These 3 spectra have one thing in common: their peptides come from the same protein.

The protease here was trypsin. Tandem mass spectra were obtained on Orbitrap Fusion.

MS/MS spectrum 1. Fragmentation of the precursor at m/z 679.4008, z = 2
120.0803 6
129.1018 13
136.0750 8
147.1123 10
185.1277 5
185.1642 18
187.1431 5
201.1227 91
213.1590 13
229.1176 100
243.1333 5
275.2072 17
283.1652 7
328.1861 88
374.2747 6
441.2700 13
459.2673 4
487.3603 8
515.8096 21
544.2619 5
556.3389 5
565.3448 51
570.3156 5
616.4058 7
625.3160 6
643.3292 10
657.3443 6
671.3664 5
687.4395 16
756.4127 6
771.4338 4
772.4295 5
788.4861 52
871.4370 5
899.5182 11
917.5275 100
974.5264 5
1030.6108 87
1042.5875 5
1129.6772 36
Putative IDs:
#1 DIVIETAELVKK - 0.99
Assignments: y1-H2O = 129.1018; y1 = 147.1123; internal IV-CO = 185.1642; a2 = 201.1227; internal IV = 213.1590; b2 = 229.1176; internal IE = 243.1333; y2 = 275.2072; b3 = 328.1861; y3 = 374.2747; b4 = 441.2700; y8++ = 459.2673; y4 = 487.3603; y9++ = 515.8096; y10-H2O++ = 556.3389; y10++ = 565.3448; b5 = 570.3156; y5 = 616.4058; b6 = 671.3664; y6 = 687.4395; y7 = 788.4861; b8 = 871.4370; y8-H2O = 899.5182; y8 = 917.5275; y9 = 1030.6108; y10 = 1129.6772

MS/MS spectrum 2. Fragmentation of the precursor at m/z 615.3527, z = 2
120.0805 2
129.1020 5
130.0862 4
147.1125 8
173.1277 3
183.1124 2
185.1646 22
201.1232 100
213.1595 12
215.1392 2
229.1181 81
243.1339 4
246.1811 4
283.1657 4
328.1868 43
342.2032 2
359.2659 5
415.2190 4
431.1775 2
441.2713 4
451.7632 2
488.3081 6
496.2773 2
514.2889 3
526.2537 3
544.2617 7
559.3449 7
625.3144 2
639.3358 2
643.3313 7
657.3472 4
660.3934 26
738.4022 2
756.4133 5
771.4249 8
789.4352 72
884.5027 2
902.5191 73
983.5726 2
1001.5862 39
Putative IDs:
#1 DIVIETAELVK - 0.99
Assignments: y1-H2O = 129.1020; y1-NH3 = 130.0862; y1 = 147.1125; internal IV-CO = 185.1646; a2 = 201.1232; internal IV = 213.1595; internal IE-CO = 215.1392; b2 = 229.1181; internal IE = 243.1339; y2 = 246.1811; b3 = 328.1868; internal VIE = 342.2032; y3 = 359.2659; internal IETA = 415.2190; internal ETAE = 431.1775; b4 = 441.2713; y8++ = 451.7632; y4 = 488.3081; y5 = 559.3449; y6 = 660.3934; y7-H2O = 771.4249; y7 = 789.4352; y8-H2O = 884.5027; y8 = 902.5191; y9-H2O = 983.5726; y9 = 1001.5862

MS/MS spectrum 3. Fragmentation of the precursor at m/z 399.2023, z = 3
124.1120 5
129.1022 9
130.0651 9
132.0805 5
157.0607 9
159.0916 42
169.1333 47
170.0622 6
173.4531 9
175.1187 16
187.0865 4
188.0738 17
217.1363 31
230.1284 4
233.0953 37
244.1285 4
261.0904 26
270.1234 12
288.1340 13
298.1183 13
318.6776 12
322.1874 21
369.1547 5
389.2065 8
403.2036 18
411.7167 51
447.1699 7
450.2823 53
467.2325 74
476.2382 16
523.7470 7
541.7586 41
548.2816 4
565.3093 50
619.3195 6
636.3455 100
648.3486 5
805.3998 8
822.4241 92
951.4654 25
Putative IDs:
#1 IMEWADKFR - 0.99
Assignments: immonium W = 159.0916; y1 = 175.1187; a2 = 217.1363; internal ME-CO = 233.0953; internal DK = 244.1285; internal ME = 261.0904; y5++ = 318.6776; y2 = 322.1874; y6-NH3++ = 403.2036; y6++ = 411.7167; internal MEW = 447.1699; y3 = 450.2823; y7-H2O++ = 467.2325; y7++ = 476.2382; y8++ = 541.7586; y4-NH3 = 548.2816; y4 = 565.3093; y5-NH3 = 619.3195; y5 = 636.3455; y6-NH3 = 805.3998; y6 = 822.4241; y7 = 951.4654

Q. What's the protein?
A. Pyruvate, phosphate dikinase (ppdK, A0A3E2VQK9, Enterocloster citroniae).

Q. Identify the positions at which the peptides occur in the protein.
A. IMEWADKFR (526-534), DIVIETAELVK (721-731), DIVIETAELVKK (721-732).

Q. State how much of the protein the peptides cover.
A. 21/876 residues (2%).